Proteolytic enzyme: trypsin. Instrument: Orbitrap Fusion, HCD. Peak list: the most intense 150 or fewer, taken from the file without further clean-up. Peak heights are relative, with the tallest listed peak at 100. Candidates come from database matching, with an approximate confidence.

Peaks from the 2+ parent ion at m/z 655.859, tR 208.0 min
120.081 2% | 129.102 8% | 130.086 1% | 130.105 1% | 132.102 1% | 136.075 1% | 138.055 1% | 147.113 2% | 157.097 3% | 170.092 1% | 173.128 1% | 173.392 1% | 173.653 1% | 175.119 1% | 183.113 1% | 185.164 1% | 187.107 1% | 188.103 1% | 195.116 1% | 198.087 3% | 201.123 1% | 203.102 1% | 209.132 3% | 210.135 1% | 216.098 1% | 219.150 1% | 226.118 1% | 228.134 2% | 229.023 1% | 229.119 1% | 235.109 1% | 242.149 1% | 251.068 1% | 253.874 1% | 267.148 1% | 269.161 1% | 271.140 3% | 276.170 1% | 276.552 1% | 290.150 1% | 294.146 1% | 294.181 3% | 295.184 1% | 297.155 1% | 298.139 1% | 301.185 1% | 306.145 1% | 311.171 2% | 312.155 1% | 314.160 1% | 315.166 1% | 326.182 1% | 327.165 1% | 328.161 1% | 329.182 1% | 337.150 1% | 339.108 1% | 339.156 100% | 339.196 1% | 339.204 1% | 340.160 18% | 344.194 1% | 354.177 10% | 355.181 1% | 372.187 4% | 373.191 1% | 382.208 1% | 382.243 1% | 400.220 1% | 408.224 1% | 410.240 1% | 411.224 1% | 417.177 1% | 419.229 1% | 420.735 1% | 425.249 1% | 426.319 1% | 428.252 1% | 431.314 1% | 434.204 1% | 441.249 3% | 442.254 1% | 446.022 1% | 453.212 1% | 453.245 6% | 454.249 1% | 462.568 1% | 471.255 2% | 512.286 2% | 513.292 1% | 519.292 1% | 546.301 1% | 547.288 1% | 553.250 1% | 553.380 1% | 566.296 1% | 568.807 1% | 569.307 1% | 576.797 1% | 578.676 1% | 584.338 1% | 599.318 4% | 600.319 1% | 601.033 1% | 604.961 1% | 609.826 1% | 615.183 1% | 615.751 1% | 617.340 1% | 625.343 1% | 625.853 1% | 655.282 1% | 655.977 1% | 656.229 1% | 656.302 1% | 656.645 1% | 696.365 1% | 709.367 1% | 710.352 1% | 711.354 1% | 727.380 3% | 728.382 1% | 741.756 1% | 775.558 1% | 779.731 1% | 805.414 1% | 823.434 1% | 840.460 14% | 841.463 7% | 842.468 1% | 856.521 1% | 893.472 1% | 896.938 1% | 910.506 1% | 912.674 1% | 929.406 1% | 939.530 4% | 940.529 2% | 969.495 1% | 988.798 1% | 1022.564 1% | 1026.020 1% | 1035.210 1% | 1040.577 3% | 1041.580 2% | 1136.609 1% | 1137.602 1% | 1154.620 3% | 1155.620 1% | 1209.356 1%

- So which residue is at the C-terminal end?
  Lysine (K).

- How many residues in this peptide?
  The peptide is 11 residues long.

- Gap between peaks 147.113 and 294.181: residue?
  The gap equals 147.068 and corresponds to phenylalanine (F), which has a residue mass of 147.068.

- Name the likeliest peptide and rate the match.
  (+43.01)-INTVLQSAFFK, 90%

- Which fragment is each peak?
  [(840.460, "y7"), (354.177, "b3-H2O"), (129.102, "a1"), (841.463, "y7+i"), (453.245, "b4-H2O"), (599.318, "y5"), (372.187, "b3"), (939.530, "y8"), (157.097, "b1"), (441.249, "y3"), (1154.620, "y10"), (727.380, "y6"), (294.181, "y2"), (198.087, "int NT-H2O"), (1040.577, "y9"), (271.140, "b2"), (120.081, "imm(F)"), (940.529, "y8+i"), (471.255, "b4"), (147.113, "y1"), (311.171, "int LQS-H2O"), (512.286, "y4"), (1041.580, "y9+i"), (600.319, "y5+i"), (710.352, "y6-NH3"), (216.098, "int NT"), (355.181, "b3-H2O+i"), (728.382, "y6+i"), (1155.620, "y10+i"), (1137.602, "y10-NH3"), (306.145, "int SAF"), (569.307, "y10-H2O^2+i"), (130.086, "y1-NH3"), (188.103, "int NT-CO"), (454.249, "b4-H2O+i"), (297.155, "int NTV-H2O"), (442.254, "y3+i"), (568.807, "y10-H2O^2"), (373.191, "b3+i"), (329.182, "int LQS"), (709.367, "y6-H2O"), (1136.609, "y10-H2O"), (344.194, "a3"), (242.149, "int LQ"), (173.128, "int TV-CO"), (842.468, "y7+2i"), (201.123, "int TV"), (584.338, "b5"), (315.166, "int NTV"), (183.113, "int TV-H2O"), (434.204, "int QSAF"), (453.212, "int SAFF"), (295.184, "y2+i"), (711.354, "y6-NH3+i"), (823.434, "y7-NH3"), (400.220, "int LQSA"), (276.170, "y2-H2O"), (513.292, "y4+i"), (428.252, "int NTVL"), (1022.564, "y9-H2O"), (130.105, "a1+i"), (420.735, "y7^2")]

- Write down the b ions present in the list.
  b1, b2, b3, b4 and b5.

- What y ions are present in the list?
  y1, y2, y3, y4, y5, y6, y7, y8, y9 and y10.